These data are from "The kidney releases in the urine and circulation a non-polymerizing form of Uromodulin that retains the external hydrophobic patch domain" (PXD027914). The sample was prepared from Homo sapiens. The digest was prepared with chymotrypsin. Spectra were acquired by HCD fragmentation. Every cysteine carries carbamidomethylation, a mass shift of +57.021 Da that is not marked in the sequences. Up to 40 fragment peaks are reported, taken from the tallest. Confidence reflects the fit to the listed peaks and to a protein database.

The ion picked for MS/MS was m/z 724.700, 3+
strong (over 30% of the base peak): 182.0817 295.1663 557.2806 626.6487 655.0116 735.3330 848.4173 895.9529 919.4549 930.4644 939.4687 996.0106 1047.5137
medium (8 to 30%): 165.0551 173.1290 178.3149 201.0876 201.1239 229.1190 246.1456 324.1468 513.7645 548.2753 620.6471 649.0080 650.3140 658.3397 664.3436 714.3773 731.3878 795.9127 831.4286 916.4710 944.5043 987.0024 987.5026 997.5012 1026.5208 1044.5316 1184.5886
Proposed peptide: KAQYEDIAQKSKAEAESLY
Confidence in the match: 99%
Cleavages seen: 10 of 18
Protein: Keratin, type II cytoskeletal 1 (KRT1, P04264)
Location: 355-373
Precursor neutral mass: 2171.078 Da
Termini: one end was not made by the enzyme
Labelled peaks:
mz,ion
939.4687,b17^2
182.0817,y1
735.3330,b6
848.4173,b7
996.0106,b18^2
895.9529,b16^2
930.4644,b17-H2O^2
919.4549,b8
295.1663,y2
1047.5137,b9
831.4286,b15^2
173.1290,internal SL-CO
795.9127,b14^2
201.1239,internal SL
987.5026,b18-NH3^2
731.3878,b13^2
987.0024,b18-H2O^2
201.0876,internal AE
229.1190,internal DI